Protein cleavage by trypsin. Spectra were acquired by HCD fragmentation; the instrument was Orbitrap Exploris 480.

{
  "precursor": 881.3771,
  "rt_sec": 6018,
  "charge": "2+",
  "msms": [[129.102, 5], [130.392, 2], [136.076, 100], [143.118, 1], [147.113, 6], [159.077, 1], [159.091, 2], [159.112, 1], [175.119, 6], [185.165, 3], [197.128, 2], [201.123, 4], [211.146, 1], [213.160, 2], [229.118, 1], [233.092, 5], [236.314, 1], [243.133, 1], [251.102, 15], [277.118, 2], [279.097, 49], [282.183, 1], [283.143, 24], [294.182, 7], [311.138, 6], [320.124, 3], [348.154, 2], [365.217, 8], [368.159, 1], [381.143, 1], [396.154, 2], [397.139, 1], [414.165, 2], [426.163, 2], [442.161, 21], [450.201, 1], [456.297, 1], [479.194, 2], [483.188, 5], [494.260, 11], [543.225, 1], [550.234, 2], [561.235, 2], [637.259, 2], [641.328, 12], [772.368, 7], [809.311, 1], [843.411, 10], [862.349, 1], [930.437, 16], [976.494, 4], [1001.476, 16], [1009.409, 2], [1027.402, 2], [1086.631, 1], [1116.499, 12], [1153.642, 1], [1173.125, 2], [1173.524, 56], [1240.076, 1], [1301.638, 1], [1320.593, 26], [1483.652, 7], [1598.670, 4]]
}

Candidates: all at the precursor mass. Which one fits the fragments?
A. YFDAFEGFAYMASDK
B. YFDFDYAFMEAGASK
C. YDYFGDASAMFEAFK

C; YDYFGDASAMFEAFK.

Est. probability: 0.99
Fragment assignments:
* 136.076 = Imm-Y
* 1173.524 = y11
* 279.097 = b2
* 1320.593 = y12
* 283.143 = int. YF-CO
* 442.161 = b3
* 930.437 = y8
* 1001.476 = y9
* 251.102 = a2
* 1116.499 = y10
* 641.328 = y5
* 494.260 = y4
* 843.411 = y7
* 365.217 = y3
* 294.182 = y2
* 772.368 = y6
* 1483.652 = y13
* 147.113 = y1
* 311.138 = int. YF
* 129.102 = y1-H2O
* 483.188 = int. DYFG
* 1598.670 = y14
* 320.124 = int. FGD
* 277.118 = int. FE
* 348.154 = int. FEA
* 414.165 = a3
* 479.194 = int. AMFE
* 426.163 = int. DYF
* 159.077 = int. AS
* 368.159 = int. YFG